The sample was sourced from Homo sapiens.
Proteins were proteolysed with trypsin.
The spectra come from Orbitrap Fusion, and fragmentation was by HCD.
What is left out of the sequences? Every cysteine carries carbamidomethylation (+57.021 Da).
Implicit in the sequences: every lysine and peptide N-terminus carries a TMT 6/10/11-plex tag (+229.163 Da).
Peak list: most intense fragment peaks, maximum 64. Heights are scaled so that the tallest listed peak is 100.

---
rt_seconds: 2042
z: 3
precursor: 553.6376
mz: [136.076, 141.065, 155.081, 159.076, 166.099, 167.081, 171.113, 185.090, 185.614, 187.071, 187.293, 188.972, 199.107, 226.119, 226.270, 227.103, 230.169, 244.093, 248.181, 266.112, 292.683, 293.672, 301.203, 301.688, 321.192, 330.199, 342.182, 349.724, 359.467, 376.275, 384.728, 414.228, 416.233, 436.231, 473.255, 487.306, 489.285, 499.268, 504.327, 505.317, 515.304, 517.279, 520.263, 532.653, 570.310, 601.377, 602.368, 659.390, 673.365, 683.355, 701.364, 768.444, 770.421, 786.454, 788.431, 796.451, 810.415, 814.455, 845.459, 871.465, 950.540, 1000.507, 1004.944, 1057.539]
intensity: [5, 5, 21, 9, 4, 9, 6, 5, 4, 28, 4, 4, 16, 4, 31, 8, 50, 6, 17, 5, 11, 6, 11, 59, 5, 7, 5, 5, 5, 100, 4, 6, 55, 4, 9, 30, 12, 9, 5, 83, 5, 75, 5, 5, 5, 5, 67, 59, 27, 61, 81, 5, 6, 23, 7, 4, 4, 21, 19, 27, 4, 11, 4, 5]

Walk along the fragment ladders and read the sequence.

The precursor has m/z 553.6376 and charge 3+, which gives a neutral mass of 1657.891 Da.

y ladder, read from the C-terminal end, beginning with water plus a proton (19.018):
y1 376.275: +357.257 = K(+229.16)
y2 505.317: +129.042 = E
y3 602.368: +97.051 = P
y4 659.390: +57.022 = G
y5 788.431: +129.041 = E
y6 845.459: +57.028 = G
From the last y ion to the whole peptide (MH+): 813.44 = unidentified residues

b ions, from the N-terminus, starting at a proton (1.007):
b1 301.203: +300.196 = A with the terminal +229.16
b2 416.233: +115.030 = D
b3 517.279: +101.046 = T
b5 701.364: +184.085 = a gap that may be P + S (this step gives no order)
b6 814.455: +113.091 = L/I
b7 871.465: +57.010 = G
b8 1000.507: +129.042 = E
b9 1057.539: +57.032 = G
Gap between the last b ion and the whole peptide (MH+, less water): 583.35 = unidentified residues

Sequence with mass gaps: ADT<184.085>LGEGPEK. I and L are not distinguished.

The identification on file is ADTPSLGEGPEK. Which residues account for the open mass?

184.085: PS, 184.085 by calculation
The whole peptide comes to 1657.893 Da, against 1657.891 measured.

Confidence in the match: 99%
Explained peaks:
155.081,internal GP
159.076,internal GE-28
167.081,internal PS-18
171.113,internal LG
185.090,internal PS
187.071,internal GE
199.107,internal TP
227.103,internal PE
230.169,intact tag
244.093,internal GEG
292.683,y(3)-18^2
301.203,b(1)
301.688,y(3)^2
321.192,y(4)-18^2
330.199,y(4)^2
376.275,y(1)
414.228,y(6)-18^2
416.233,b(2)
487.306,y(2)-18
489.285,a(3)
499.268,b(3)-18
505.317,y(2)
517.279,b(3)
602.368,y(3)
659.390,y(4)
673.365,a(5)
683.355,b(5)-18
701.364,b(5)
770.421,y(5)-18
786.454,a(6)
788.431,y(5)
814.455,b(6)
845.459,y(6)
871.465,b(7)
1000.507,b(8)
1057.539,b(9)